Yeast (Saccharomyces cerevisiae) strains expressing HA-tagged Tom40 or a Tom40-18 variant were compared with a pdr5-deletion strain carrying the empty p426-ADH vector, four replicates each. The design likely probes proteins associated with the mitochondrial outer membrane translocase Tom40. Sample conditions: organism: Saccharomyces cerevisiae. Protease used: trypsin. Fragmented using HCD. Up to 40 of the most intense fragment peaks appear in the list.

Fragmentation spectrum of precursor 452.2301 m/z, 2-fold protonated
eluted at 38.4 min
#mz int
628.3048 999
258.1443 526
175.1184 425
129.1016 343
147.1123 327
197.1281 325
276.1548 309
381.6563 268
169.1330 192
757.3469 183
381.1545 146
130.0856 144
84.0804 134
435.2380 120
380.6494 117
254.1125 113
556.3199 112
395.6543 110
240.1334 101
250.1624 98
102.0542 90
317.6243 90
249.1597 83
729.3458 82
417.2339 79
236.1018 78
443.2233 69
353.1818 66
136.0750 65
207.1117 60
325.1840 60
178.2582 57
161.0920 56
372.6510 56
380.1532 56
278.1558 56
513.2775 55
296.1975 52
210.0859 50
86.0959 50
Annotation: 147.1123 [y1 +K]; 276.1548 [y2 +E]; 513.2775 [b4]; 628.3048 [b5 +D]; 757.3469 [b6 +E]; 129.1016 [y1-18]; 130.0856 [y1-17]; 258.1443 [y2-18]; 443.2233 [prec-18(2+)]; 84.0804 [immonium K-17]; 86.0959 [immonium L/I]; 102.0542 [immonium E]
Best match: (+42.01)-RNLSDEK
Assignment confidence: moderate, 75%
Observed mass: 902.446 Da